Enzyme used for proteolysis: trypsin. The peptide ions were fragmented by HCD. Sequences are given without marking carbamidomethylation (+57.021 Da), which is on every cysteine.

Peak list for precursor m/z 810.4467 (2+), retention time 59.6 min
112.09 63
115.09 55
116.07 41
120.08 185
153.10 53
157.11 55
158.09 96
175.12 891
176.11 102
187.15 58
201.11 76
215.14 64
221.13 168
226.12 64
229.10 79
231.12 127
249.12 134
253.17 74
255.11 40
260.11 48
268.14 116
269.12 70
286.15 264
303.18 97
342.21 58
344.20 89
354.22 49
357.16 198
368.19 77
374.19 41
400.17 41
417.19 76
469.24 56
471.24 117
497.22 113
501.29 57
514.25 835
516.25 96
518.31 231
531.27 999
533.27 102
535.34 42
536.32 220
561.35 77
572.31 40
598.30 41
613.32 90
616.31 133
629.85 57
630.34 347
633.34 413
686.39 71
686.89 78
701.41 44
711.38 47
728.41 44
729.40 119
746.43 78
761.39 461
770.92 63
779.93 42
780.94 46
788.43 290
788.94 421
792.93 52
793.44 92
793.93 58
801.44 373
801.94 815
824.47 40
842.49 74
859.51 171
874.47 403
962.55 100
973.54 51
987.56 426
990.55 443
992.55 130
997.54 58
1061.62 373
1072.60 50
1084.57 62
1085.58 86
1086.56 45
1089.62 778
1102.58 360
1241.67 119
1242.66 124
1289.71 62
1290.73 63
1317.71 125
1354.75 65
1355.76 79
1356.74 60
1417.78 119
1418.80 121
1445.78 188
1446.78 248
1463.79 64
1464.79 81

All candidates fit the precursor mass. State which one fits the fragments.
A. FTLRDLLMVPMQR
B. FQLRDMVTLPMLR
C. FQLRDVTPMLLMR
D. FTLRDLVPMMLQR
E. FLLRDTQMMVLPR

A; FTLRDLLMVPMQR.

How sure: very strong
Fragment ions: 175.12 = y1, 303.18 = y2, 531.27 = y4, 630.34 = y5, 761.39 = y6, 874.47 = y7, 987.56 = y8, 1102.58 = y9, 629.85 = y10(2+), 686.39 = y11(2+), 249.12 = b2, 518.31 = b4, 633.34 = b5, 746.43 = b6, 859.51 = b7, 990.55 = b8, 1089.62 = b9, 1317.71 = b11, 1445.78 = b12, 157.11 = y1-18, 158.09 = y1-17, 286.15 = y2-17, 417.19 = y3-17, 514.25 = y4-17, 613.32 = y5-17, 1084.57 = y9-18, 1241.67 = y10-17, 1354.75 = y11-17, 231.12 = b2-18, 344.20 = b3-18, 501.29 = b4-17, 616.31 = b5-17, 728.41 = b6-18, 729.40 = b6-17, 842.49 = b7-17, 1072.60 = b9-17, 221.13 = a2, 962.55 = a8, 1061.62 = a9, 1289.71 = a11, 1417.78 = a12, 801.44 = prec-18(2+), 801.94 = prec-17(2+), 187.15 = int TL-28, 201.11 = int PM-28, 215.14 = int TL, 229.10 = int PM, 260.11 = int MQ, 342.21 = int DLL, 357.16 = int PMQ, 112.09 = Imm-R-17, 120.08 = Imm-F, 686.89 = y11(2+) 13C, 1242.66 = y10-17 13C, 1290.73 = a11 13C, 1355.76 = y11-17 13C, 1446.78 = b12 13C